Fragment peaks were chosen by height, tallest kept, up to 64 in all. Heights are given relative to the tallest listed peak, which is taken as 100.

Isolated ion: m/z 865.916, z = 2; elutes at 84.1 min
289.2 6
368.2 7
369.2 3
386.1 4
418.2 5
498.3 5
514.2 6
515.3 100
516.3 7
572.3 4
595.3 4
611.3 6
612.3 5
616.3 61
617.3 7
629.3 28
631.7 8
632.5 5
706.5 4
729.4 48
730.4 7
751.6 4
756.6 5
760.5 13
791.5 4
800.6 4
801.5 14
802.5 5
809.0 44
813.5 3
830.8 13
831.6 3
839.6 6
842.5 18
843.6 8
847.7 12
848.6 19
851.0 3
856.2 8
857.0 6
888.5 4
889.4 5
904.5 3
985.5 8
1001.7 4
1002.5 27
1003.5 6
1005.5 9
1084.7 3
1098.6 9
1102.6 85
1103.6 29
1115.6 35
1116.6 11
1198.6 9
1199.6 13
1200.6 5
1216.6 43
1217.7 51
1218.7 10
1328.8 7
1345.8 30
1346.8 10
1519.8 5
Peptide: NPC(pam)QDPYILTPENR
Est. probability: 90%
PTMs: propionamide on C3
Elemental formula: C74H115N21O25S
Monoisotopic mass: 1729.8094 Da
Share of listed intensity explained: 83%
Cleavages seen: 12 of 13
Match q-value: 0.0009
Order taken from the database: N13-R14
What each peak is:
515.3: y4
1102.6: y9
616.3: y5
1217.7: y10
729.4: y6
809.0: y13(2+)
1216.6: b10
1115.6: b9
1345.8: y11
1103.6: y9 iso1
629.3: b5
1002.5: b8
842.5: y7
1199.6: y10-H2O or b10-NH3
760.5: y12(2+)
1116.6: b9 iso1
1218.7: y10 iso1
1346.8: y11 iso1
1098.6: b9-NH3
1198.6: b10-H2O
1005.5: y8
843.6: y7 iso1
985.5: b8-NH3
1328.8: y11-NH3
730.4: y6 iso1
368.2: b3-H2O
516.3: y4 iso1
617.3: y5 iso1
1003.5: b8 iso1
289.2: y2
611.3: b5-H2O
514.2: b4
889.4: b7
418.2: y3
1519.8: y12
498.3: y4-NH3
386.1: b3
1084.7: y9-H2O

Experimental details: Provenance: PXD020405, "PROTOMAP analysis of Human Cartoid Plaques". The sample was prepared from Homo sapiens. Recorded for this sample: material: carotid atherosclerotic plaque tissue; clinical group: carotid atherosclerosis; method: SDS-PAGE in-gel tryptic digest, label-free LC-MS/MS; fraction: gel band 1. Proteolysis was carried out with trypsin. For these spectra the fragmentation method was CID. Fragment m/z values are accurate only to about 0.5.